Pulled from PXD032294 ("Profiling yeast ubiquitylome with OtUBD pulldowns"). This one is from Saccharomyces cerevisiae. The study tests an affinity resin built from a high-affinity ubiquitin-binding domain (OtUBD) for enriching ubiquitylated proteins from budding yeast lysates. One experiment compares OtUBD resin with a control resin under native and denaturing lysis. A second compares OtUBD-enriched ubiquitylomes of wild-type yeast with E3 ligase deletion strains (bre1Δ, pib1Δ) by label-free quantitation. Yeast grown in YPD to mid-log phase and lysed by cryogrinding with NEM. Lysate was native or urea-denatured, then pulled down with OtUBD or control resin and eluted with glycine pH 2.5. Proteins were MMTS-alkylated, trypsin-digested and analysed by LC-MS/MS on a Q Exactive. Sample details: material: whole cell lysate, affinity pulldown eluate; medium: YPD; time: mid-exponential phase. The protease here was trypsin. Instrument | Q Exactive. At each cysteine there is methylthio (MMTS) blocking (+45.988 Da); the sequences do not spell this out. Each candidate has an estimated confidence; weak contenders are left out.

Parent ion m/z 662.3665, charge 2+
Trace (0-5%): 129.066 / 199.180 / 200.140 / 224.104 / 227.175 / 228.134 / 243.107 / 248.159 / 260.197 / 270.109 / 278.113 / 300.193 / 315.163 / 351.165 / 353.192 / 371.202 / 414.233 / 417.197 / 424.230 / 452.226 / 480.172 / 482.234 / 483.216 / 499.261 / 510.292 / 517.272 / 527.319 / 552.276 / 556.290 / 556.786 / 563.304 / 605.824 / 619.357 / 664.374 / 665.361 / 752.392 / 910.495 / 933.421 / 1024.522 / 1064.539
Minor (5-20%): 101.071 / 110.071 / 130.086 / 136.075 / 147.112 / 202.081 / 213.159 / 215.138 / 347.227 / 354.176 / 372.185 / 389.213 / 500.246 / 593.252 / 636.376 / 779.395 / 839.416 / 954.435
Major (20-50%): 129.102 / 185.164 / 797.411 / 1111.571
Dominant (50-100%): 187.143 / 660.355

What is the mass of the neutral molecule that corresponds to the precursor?
1322.718 Da = 2 × (m/z − 1.00728).

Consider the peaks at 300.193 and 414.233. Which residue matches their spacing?
The gap amounts to 114.040; the matching residue is asparagine (N) at residue mass 114.043.

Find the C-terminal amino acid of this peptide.
Residue: lysine (K).

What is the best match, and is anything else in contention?
LVSNLHPSESLK
Est. probability: 0.99

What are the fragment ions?
- 660.36: y6
- 185.16: a2
- 1111.57: y10
- 797.41: y7
- 129.10: y1-H2O
- 147.11: y1
- 213.16: b2
- 779.40: y7-H2O
- 347.23: y3
- 110.07: imm. H
- 130.09: y1-NH3
- 202.08: internal SN
- 556.79: y10++ isotope
- 414.23: b4
- 664.37: b6
- 315.16: internal SNL
- 556.29: y10++
- 605.82: y11++
- 228.13: internal NL
- 1024.52: y9
- 452.23: internal SNLH
- 200.14: internal NL-CO
- 563.30: y5
- 527.32: b5
- 910.50: y8
- 300.19: b3
- 417.20: internal SESL
- 1064.54: b10
- 510.29: b5-NH3
- 260.20: y2